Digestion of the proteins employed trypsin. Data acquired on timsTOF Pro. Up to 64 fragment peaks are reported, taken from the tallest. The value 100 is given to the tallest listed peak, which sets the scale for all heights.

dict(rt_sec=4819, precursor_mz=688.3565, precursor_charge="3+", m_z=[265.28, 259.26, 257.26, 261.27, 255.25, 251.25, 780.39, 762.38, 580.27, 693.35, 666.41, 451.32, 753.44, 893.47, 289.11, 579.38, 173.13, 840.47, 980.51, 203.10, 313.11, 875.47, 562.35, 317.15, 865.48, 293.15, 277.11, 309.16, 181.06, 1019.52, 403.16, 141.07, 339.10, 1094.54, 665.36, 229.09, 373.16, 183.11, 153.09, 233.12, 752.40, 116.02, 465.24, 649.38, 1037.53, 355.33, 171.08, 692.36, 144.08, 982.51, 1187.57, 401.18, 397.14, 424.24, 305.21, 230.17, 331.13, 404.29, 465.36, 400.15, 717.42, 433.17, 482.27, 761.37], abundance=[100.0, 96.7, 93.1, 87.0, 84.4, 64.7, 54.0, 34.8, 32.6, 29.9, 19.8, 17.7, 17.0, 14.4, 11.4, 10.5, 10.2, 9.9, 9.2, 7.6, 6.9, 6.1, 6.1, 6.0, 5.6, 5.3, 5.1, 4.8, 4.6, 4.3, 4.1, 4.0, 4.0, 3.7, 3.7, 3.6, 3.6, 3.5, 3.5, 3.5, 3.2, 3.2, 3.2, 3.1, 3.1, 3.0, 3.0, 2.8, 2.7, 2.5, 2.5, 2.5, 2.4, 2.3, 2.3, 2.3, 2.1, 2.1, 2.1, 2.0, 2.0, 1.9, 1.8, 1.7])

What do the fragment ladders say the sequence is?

With m/z 688.3565 and charge 3+, the precursor has a neutral mass of 2062.048 Da.

y ladder, read from the C-terminal end, beginning with water plus a proton (19.018):
y1 451.32: +432.30 = K(+304.21)
y2 579.38: +128.06 = Q
y3 666.41: +87.03 = S
y4 753.44: +87.03 = S
y5 840.47: +87.03 = S
Difference between MH+ and the last y ion: 1222.58 = a gap of unknown composition

Beginning at a proton (1.007), read the b ions from the N-terminus:
b1 465.24: +464.23 = C(+57.02) with the terminal +304.21
b2 580.27: +115.03 = D
b3 693.35: +113.08 = L/I
b4 780.39: +87.04 = S
b5 893.47: +113.08 = L/I
b6 980.51: +87.04 = S
b7 1037.53: +57.02 = G
b8 1094.54: +57.01 = G

b 1094.54 plus y 840.47 differs from the neutral mass plus two protons by 129.05 = E

Match = (tmtpro)-C(cam)DLSLSGGESSSQK(tmtpro), mass (calc.) = 2062.050 Da. The ladders do not distinguish L from I.

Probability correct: 99%
Annotation: 305.21 is tag ion, 451.32 is y1, 465.24 is b1, 562.35 is y2-17, 579.38 is y2, 580.27 is b2, 649.38 is y3-17, 665.36 is a3, 666.41 is y3, 693.35 is b3, 752.40 is a4, 753.44 is y4, 762.38 is b4-18, 780.39 is b4, 840.47 is y5, 865.48 is a5, 875.47 is b5-18, 893.47 is b5, 980.51 is b6, 1019.52 is b7-18, 1037.53 is b7, 1094.54 is b8